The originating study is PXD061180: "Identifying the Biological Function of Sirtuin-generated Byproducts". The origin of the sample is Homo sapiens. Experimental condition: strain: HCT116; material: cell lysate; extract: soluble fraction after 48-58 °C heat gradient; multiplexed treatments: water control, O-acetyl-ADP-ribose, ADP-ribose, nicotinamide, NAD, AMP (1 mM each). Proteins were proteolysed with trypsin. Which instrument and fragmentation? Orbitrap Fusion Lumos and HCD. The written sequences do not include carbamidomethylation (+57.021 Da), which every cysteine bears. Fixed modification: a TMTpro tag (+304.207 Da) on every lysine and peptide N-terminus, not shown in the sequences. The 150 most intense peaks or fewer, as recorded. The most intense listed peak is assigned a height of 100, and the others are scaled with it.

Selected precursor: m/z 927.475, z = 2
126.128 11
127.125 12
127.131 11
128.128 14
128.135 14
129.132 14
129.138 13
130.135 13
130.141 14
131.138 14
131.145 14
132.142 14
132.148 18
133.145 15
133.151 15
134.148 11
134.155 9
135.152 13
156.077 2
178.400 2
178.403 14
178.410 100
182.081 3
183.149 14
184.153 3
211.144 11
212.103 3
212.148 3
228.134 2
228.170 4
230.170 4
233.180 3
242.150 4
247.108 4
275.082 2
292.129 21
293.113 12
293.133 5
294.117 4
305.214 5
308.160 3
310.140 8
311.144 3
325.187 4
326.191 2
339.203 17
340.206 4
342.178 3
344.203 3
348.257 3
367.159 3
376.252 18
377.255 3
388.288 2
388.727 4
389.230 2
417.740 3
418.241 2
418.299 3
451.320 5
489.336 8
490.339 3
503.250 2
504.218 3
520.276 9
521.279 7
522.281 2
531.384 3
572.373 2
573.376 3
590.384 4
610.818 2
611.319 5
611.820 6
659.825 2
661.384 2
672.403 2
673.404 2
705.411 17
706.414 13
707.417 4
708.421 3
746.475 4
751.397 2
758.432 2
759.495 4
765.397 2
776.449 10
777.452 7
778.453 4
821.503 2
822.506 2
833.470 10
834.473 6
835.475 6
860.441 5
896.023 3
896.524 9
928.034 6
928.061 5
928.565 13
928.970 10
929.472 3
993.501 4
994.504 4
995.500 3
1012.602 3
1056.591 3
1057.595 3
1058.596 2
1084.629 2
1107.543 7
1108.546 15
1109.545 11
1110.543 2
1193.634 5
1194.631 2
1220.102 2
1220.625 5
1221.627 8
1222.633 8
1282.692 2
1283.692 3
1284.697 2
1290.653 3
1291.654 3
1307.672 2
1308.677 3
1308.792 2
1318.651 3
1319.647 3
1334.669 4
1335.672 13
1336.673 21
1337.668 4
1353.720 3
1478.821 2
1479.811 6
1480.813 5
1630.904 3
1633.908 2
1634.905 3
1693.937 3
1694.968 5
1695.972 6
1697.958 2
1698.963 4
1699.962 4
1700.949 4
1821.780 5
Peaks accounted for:
ion	m/z
reporter ion	126.128
reporter ion	127.125
reporter ion	127.131
reporter ion	128.128
reporter ion	128.135
reporter ion	129.132
reporter ion	129.138
reporter ion	130.135
reporter ion	130.141
reporter ion	131.138
reporter ion	131.145
reporter ion	132.142
reporter ion	132.148
reporter ion	133.145
reporter ion	133.151
reporter ion	134.148
reporter ion	134.155
reporter ion	135.152
y1+	182.081
y2-H2O+	292.129
y2-NH3+	293.113
y2-H2O+ 13C	293.133
y2-NH3+ 13C	294.117
whole tag	305.214
y2+	310.140
y2+ 13C	311.144
internal LNP	325.187
internal LNP 13C	326.191
internal PLQ	339.203
internal PLQ 13C	340.206
internal NLN	342.178
a1+	348.257
b1+	376.252
b1+ 13C	377.255
b2+	489.336
b2+ 13C	490.339
y4-NH3+	503.250
y4+	520.276
b3-H2O+	572.373
b3+	590.384
b4+	705.411
b4+ 13C	706.414
b4+ 13C2	707.417
b4+ 13C3	708.421
b5-H2O+	758.432
b5+	776.449
b5+ 13C	777.452
b5+ 13C2	778.453
b6+	833.470
b6+ 13C	834.473
b6+ 13C2	835.475
b7+	993.501
b7+ 13C	994.504
b7+ 13C2	995.500
b8+	1107.543
b9+	1220.625
b10+	1334.669
Assignment: ALTDAGCNLNPLQY
Conf.: 99%
Also possible: nothing close
Mods: only the fixed ones; Formula: C74[13C]7H129N19[15N]2O26S; Share of listed intensity explained: 49%; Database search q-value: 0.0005; From protein: Sec1 family domain-containing protein 1 (SCFD1, Q8WVM8); Position in protein: 479-492; Neutral mass: 1852.935 Da; Stretches of unproven order: P11-L12